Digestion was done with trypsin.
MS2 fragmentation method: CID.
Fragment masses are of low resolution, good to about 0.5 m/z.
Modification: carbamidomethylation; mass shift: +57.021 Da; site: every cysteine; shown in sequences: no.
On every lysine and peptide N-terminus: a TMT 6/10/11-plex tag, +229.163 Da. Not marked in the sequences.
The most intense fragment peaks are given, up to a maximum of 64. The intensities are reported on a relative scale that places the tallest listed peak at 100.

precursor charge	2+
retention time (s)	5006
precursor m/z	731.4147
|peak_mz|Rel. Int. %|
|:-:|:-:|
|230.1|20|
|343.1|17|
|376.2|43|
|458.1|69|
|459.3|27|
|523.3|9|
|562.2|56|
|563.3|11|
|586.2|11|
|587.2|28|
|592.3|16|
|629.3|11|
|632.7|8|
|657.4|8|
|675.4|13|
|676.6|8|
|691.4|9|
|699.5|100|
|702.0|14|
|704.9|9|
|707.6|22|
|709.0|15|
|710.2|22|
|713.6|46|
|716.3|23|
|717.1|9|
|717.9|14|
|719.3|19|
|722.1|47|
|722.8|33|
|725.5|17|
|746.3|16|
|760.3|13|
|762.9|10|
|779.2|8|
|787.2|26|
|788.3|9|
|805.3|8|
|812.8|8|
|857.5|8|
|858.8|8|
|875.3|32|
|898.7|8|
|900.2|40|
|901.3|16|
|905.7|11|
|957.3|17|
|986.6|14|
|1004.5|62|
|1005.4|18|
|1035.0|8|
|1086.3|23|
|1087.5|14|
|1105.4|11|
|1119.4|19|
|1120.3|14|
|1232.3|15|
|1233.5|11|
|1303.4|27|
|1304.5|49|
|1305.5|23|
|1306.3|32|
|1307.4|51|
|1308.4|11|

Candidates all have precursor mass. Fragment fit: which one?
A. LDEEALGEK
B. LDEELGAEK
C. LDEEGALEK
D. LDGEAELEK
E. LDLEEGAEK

A.

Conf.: 99%
Peak labels:
ion	m/z
b1	343.1
y1	376.2
b2	458.1
b2 M+1	459.3
y3	562.2
y3 M+1	563.3
b3	587.2
y4-H2O	657.4
y4	675.4
b4	716.3
precursor-H2O^2	722.1
y5	746.3
b5	787.2
b5 M+1	788.3
y6	875.3
b6	900.2
b6 M+1	901.3
b7	957.3
y7	1004.5
y7 M+1	1005.4
b8	1086.3
b8 M+1	1087.5
y8	1119.4
y8 M+1	1120.3